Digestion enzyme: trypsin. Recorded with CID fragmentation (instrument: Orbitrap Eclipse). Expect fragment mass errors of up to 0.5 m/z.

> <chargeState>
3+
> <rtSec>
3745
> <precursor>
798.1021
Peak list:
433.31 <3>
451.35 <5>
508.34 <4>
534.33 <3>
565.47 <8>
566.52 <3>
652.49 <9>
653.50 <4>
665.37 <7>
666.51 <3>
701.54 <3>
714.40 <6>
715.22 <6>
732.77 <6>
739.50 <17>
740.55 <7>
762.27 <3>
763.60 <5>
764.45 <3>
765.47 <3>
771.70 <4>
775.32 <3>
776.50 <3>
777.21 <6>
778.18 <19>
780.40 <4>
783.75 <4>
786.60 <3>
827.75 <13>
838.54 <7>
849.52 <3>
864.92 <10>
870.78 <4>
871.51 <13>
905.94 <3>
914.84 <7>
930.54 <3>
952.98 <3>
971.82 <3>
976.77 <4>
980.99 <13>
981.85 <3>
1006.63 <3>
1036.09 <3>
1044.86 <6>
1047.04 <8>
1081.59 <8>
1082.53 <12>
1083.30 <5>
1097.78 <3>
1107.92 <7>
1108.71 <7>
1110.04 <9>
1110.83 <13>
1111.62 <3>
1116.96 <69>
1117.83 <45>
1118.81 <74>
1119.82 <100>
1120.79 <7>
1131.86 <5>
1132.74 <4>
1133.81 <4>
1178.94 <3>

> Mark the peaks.
y(1) +K(+304.21): 451.35
y(3) +GG: 565.47
y(4) +S: 652.49
y(5) +S: 739.50
y(6) +V: 838.54
y(13)++: 864.92
y(15)++ +TM: 980.99
b(1) +(+304.21)-Q: 433.31
b(2) +T: 534.33
b(3) +M: 665.37
b(10)++: 778.18
b(11)++ +V: 827.75
y(3) 13C: 566.52
y(4) 13C: 653.50
b(3) 13C: 666.51
y(5) 13C: 740.55

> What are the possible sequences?
(+304.21)-QTMPRPYTFQVSSGGK(+304.21)
How sure: 0.99

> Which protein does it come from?
Capping protein-inhibiting regulator of actin dynamics (CRACD, Q6ZU35), residues 531 to 546.

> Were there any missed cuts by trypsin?
None present.

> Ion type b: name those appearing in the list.
b1, b2, b3, b10 and b11.